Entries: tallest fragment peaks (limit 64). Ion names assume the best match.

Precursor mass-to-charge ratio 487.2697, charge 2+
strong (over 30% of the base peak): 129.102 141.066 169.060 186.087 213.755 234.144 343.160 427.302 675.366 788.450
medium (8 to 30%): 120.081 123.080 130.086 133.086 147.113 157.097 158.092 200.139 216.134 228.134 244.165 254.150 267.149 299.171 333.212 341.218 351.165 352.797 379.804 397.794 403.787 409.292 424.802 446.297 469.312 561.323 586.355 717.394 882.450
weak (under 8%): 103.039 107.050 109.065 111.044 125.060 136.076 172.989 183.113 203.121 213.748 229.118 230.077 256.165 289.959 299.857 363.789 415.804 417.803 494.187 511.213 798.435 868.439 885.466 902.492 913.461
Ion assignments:
- 129.102: y1-H2O
- 130.086: y1-NH3
- 147.113: y1
- 158.092: a2
- 169.060: b2-NH3
- 186.087: b2
- 200.139: int(NL-CO)
- 216.134: y2-H2O
- 228.134: int(NL)
- 229.118: int(DL)
- 230.077: int(ND)
- 234.144: y2
- 299.171: b3
- 333.212: y3
- 343.160: int(LND)
- 446.297: y4
- 511.213: b5-NH3
- 561.323: y5
- 675.366: y6
- 788.450: y7
- 885.466: y8-NH3
- 902.492: y8
Putative peptide: ANLNDLVSK
ID confidence: confident, 99%
Mods: none
Formula: C41H72N12O15
Source protein: Membrane-associated protein Vipp1 (vipp1, Q55707)
Location: 13-21
Neutral mass: 972.525 Da

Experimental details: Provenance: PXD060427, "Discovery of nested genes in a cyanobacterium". Origin (species): Synechocystis sp. PCC 6803. Sample details: strain: PCC 6803 wild type; material: cells; genotype: wild type carrying rhamnose-inducible FLAG-tagged protein plasmid; medium: CD medium, high-density cultivation; time: 24 h after rhamnose induction; extract: anti-FLAG co-immunoprecipitation eluate. Protease used: trypsin. Measured on Q Exactive HF. Fragment peaks have been charge-reduced to 1+ wherever their charge could be determined.